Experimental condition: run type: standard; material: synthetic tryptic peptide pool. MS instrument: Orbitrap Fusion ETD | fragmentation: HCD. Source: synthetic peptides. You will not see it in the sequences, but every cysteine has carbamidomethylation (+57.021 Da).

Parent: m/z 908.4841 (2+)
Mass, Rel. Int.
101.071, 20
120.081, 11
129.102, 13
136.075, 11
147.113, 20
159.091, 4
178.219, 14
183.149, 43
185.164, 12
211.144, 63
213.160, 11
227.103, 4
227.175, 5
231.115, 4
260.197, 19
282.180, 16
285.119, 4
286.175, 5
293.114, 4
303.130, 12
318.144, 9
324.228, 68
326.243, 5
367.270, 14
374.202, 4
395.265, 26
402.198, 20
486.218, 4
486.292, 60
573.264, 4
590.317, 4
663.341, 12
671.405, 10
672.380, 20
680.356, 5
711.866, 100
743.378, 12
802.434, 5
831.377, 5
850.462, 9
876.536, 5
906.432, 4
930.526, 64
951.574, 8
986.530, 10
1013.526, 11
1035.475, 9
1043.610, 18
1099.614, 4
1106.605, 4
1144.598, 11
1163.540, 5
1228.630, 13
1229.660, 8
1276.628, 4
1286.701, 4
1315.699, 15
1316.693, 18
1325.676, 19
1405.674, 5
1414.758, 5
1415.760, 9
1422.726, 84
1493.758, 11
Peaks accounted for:
ion	m/z
y4	486.292
immonium Q	101.071
y1	147.113
b4	402.198
y2	260.197
y11 isotope	1316.693
y11	1315.699
y1-H2O	129.102
b3	303.130
y8	986.530
internal-VVS	286.175
y12	1414.758
b3-H2O	285.119
immonium W	159.091
a4	374.202
y9	1099.614
Proposed peptides:
1. SSQVVSELSNIWPELK, probability 0.90
Theoretical neutral mass: 1814.9414 Da
Bonds covered: 8 of 15
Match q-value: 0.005
Measured neutral mass: 1814.954 Da
Order not shown by the fragments: S1-Q3, S6-E7, S9-W12, P13-E14